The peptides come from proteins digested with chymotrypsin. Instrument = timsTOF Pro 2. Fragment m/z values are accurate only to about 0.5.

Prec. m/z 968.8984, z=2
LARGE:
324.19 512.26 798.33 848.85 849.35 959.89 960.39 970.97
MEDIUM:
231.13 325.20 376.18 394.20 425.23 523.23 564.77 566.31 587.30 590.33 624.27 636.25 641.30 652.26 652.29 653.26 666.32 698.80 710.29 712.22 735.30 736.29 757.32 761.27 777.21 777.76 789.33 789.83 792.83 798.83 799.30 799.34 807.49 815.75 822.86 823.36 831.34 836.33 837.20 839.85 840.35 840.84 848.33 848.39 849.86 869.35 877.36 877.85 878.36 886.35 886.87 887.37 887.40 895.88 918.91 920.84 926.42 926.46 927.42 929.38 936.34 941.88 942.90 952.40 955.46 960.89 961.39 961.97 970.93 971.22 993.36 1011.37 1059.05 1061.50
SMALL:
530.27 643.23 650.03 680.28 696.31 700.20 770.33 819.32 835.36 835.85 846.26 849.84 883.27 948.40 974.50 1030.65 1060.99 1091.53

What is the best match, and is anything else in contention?
EYTEETEEREESTTGF (0.99)

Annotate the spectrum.
y3+ 324.19
b3-H2O+ 376.18
b3+ 394.20
y4+ 425.23
y5+ 512.26
b4+ 523.23
y6+ 641.30
b5+ 652.26
b6-H2O+ 735.30
y7+ 770.33
y8+ 926.42
precursor-H2O++ 959.89
b8-H2O+ 993.36
b8+ 1011.37

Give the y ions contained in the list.
y3, y4, y5, y6, y7 and y8.

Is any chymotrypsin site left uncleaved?
1 missed: after Y2.

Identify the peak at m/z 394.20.
It is b3+ at m/z 394.20: the first 3 residues (EYT), charge 1+.